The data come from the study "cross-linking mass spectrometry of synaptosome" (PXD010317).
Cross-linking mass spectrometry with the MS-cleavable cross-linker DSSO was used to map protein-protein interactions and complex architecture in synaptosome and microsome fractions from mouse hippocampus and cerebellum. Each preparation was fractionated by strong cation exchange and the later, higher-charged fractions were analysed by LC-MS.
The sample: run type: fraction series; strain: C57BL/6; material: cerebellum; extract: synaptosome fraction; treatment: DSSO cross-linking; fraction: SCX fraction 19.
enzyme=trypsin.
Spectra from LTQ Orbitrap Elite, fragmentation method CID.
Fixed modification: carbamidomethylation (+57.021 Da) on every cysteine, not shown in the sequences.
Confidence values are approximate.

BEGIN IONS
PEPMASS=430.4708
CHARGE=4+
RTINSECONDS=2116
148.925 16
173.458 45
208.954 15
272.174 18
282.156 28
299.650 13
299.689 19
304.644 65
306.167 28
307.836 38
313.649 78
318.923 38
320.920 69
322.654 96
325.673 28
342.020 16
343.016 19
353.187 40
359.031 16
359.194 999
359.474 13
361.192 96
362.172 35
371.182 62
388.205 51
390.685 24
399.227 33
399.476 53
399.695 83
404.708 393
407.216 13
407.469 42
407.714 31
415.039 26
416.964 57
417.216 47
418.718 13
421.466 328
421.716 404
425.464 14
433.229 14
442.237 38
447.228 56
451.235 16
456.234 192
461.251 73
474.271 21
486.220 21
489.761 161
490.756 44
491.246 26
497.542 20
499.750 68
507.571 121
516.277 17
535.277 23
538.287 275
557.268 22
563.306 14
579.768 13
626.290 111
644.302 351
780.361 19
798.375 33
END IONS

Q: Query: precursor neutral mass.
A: Subtract 1.00728 from the m/z and multiply the result by 4: 1717.854 Da.

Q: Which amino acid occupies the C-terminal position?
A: Residue: arginine (R).

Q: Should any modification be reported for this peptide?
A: No modifications to list.

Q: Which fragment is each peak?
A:
ion	m/z
y11^3	359.194
y8^2	404.708
b6	644.302
y11^2	538.287
b9^2	456.234
y10^2	489.761
b6-H2O	626.290
y7^2	361.192
b6^2	322.654
b8^2	399.695
b6-H2O^2	313.649
y9^2	461.251
b10^2	499.750
b7^2	371.182
b9-H2O^2	447.228
y12^3	388.205
y13^3	417.216
y9^3	307.836
b7-H2O^2	362.172
b8	798.375
y5^2	282.156
y6^2	325.673
b8-H2O^2	390.685
b5	557.268
b8-H2O	780.361
y5	563.306

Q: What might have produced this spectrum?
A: ERPSSSPGISASPGPHR (high)

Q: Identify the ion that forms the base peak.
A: m/z 359.194 is y11^3: the last 11 residues (PGISASPGPHR), charge 3+.

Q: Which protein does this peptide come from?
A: Growth arrest-specific protein 7 (Gas7, F6QB26), residues 106 to 122.

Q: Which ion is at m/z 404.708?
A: m/z 404.708 is assigned as y8^2, that is, the last 8 residues (SASPGPHR), charge 2+.

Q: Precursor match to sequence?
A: The m/z calculates to 430.4697, so the error is +2.6 ppm.